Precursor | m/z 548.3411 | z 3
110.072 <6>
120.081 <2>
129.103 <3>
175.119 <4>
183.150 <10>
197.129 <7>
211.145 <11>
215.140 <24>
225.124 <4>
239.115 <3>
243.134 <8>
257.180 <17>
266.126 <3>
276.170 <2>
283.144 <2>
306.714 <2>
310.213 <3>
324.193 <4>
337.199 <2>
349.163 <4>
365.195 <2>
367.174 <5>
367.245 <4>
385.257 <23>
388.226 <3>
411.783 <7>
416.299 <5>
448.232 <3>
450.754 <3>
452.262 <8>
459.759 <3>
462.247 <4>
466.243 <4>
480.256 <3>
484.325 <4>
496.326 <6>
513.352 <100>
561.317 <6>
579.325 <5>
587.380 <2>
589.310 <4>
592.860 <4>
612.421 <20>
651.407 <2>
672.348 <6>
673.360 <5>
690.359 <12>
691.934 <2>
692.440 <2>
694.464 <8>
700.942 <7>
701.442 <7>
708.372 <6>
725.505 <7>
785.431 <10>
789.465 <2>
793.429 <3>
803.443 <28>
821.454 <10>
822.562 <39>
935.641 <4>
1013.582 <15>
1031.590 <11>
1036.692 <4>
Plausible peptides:
1. ELVGAHTIPLVPLRK (high)
PTMs: none | Chemical formula: C76H131N21O19 | Calculated monoisotopic mass: 1641.9930 Da | Precursor error: +5.1 ppm | Backbone bonds with an ion: 10 of 14 | Protein: Protein FAM43A (FAM43A, Q8N2R8) | Residues: 214-228 | Taxon: Homo sapiens | Measured neutral mass: 1642.001 Da | Order not shown by the fragments: E1-L2, G4-A5, L13-K15
Marked peaks:
110.072 <6> (imm(H))
120.081 <2> (none)
129.103 <3> (y1-H2O)
175.119 <4> (none)
183.150 <10> (internal IP-CO)
197.129 <7> (internal VP)
211.145 <11> (internal IP)
215.140 <24> (a2)
225.124 <4> (b2-H2O)
239.115 <3> (internal HT)
243.134 <8> (b2)
257.180 <17> (y4++)
266.126 <3> (internal GAH)
276.170 <2> (none)
283.144 <2> (none)
306.714 <2> (y5++)
310.213 <3> (internal PLV)
324.193 <4> (b3-H2O)
337.199 <2> (none)
349.163 <4> (none)
365.195 <2> (internal VGAH)
367.174 <5> (internal GAHT)
367.245 <4> (internal PLR)
385.257 <23> (none)
388.226 <3> (none)
411.783 <7> (y7++)
416.299 <5> (y3)
448.232 <3> (none)
450.754 <3> (b9-H2O++)
452.262 <8> (none)
459.759 <3> (b9++)
462.247 <4> (none)
466.243 <4> (none)
480.256 <3> (none)
484.325 <4> (none)
496.326 <6> (y4-NH3)
513.352 <100> (y4)
561.317 <6> (none)
579.325 <5> (none)
587.380 <2> (y10++)
589.310 <4> (b6-H2O)
592.860 <4> (none)
612.421 <20> (y5)
651.407 <2> (y12++)
672.348 <6> (none)
673.360 <5> (none)
690.359 <12> (b7-H2O)
691.934 <2> (y13-H2O++)
692.440 <2> (y13-H2O++ iso1)
694.464 <8> (none)
700.942 <7> (y13++)
701.442 <7> (y13++ iso1)
708.372 <6> (b7)
725.505 <7> (y6)
785.431 <10> (none)
789.465 <2> (none)
793.429 <3> (none)
803.443 <28> (b8-H2O)
821.454 <10> (b8)
822.562 <39> (y7)
935.641 <4> (y8)
1013.582 <15> (b10-H2O)
1031.590 <11> (b10)
1036.692 <4> (y9)

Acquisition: Material from Homo sapiens was analysed. MS2 fragmentation method: HCD.